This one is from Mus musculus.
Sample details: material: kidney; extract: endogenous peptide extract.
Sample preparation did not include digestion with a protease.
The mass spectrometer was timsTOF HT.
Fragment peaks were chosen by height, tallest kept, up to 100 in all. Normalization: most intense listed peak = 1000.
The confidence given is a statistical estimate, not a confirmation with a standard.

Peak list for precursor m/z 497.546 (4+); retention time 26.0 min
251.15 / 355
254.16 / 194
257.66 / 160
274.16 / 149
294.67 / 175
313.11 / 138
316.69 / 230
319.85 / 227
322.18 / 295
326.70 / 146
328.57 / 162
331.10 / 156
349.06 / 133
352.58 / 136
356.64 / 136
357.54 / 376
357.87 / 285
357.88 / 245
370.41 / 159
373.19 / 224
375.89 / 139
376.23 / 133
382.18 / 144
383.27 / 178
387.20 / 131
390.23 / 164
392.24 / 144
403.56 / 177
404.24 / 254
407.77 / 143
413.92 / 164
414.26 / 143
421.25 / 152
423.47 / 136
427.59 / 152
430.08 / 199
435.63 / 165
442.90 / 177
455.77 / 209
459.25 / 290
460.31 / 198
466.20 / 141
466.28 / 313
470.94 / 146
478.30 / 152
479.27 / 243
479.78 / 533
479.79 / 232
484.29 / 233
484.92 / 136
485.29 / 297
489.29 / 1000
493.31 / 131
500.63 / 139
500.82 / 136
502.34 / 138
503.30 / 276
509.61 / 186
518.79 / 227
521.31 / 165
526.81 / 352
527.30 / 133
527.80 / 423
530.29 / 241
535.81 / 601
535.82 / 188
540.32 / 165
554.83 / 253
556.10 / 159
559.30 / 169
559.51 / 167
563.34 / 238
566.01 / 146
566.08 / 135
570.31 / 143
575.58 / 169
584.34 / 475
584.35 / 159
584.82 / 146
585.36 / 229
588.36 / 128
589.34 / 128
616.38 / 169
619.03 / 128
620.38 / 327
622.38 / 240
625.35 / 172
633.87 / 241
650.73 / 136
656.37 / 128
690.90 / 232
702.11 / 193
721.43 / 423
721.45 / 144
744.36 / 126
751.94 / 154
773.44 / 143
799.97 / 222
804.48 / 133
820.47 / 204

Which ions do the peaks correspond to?
m/z 251.15: b2
m/z 322.18: b3
m/z 357.54: b9+++
m/z 459.25: b4
m/z 460.31: y4
m/z 478.30: b8++
m/z 503.30: internal-NFKL
m/z 526.81: b9-H2O++
m/z 527.30: b9-NH3++
m/z 535.81: b9++
m/z 570.31: b5-NH3
m/z 584.34: b10++
m/z 625.35: y16+++
m/z 633.87: b11++
m/z 690.90: b12++
m/z 721.43: y6

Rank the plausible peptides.
LHAHKLRVDPVNFKLLS
Estimated confidence: 99%
Alternatives: none close

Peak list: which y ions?
y4, y6 and y16.

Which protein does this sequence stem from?
Hemoglobin subunit alpha (Hba, P01942), residues 87 to 103 (other genes whose proteins hold it: 7).

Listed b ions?
b2, b3, b4, b8, b9, b10, b11 and b12.

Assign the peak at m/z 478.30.
The peak at m/z 478.30 belongs to b8++, i.e. the first 8 residues (LHAHKLRV), charge 2+.